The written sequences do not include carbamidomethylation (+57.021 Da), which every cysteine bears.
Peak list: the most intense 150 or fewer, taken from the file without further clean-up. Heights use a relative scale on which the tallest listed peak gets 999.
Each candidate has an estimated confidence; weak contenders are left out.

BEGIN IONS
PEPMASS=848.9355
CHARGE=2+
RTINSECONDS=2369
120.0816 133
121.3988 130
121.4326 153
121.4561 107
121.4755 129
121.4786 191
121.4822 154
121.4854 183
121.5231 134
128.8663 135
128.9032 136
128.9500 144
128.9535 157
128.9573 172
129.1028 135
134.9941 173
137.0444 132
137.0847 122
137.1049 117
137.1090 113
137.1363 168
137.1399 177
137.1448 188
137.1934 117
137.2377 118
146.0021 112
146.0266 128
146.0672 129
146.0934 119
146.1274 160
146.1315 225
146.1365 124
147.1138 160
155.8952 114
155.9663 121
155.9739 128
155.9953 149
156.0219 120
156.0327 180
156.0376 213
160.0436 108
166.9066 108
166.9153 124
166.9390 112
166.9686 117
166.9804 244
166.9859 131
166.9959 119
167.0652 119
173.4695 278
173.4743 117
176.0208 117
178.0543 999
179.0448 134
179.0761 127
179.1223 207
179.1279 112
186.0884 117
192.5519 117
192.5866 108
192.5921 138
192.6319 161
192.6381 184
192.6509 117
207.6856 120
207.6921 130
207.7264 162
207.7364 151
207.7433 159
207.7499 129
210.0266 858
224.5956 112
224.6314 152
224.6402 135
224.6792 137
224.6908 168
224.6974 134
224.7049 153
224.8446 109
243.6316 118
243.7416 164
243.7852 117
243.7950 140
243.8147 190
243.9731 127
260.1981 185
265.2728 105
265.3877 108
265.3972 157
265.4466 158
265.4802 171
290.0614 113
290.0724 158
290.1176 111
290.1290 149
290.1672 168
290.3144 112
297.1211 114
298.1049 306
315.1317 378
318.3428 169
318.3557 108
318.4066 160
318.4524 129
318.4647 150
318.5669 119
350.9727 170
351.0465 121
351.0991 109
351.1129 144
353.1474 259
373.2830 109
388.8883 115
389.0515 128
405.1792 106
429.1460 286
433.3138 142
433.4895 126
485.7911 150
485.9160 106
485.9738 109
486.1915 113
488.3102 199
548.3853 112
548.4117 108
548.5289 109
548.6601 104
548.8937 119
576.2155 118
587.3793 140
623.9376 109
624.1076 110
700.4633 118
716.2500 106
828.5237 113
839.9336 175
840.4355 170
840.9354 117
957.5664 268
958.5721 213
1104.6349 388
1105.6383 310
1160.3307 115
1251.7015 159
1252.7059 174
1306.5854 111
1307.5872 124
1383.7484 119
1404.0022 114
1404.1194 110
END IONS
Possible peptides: {"QGEMFFEQIVDILK": 0.99}
Molecular formula: C78H121N17O23S; Theoretical neutral mass: 1695.8542 Da; Bond coverage: 12 of 13; Observed mass: 1695.856 Da; Residues the ladder does not order: Q1-G2
Annotation:
- immonium F, 120.0816
- y1-H2O, 129.1028
- y1, 147.1138
- b2, 186.0884
- y2, 260.1981
- b3-H2O, 297.1211
- b3-NH3, 298.1049
- b3, 315.1317
- y3, 373.2830
- b4-NH3, 429.1460
- y4, 488.3102
- b5-NH3, 576.2155
- y5, 587.3793
- y6, 700.4633
- y7, 828.5237
- precursor-H2O++, 839.9336
- precursor-H2O++ isotope, 840.4355
- precursor-H2O++ 2nd isotope, 840.9354
- y8, 957.5664
- y8 isotope, 958.5721
- y9, 1104.6349
- y9 isotope, 1105.6383
- y10, 1251.7015
- y10 isotope, 1252.7059
- b11-H2O, 1306.5854
- b11-H2O isotope, 1307.5872

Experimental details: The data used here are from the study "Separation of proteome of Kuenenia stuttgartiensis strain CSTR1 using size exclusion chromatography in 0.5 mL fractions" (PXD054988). Sample: Candidatus Kuenenia stuttgartensis. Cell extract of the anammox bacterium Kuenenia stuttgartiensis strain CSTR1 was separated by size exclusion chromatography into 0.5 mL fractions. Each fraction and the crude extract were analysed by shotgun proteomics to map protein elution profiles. Sample conditions: run type: fraction series; strain: CSTR1; material: cell extract; extract: size exclusion fraction F3 (0.5 mL); fraction: F3. Enzyme: trypsin. MS/MS on Orbitrap Fusion, fragmentation by HCD.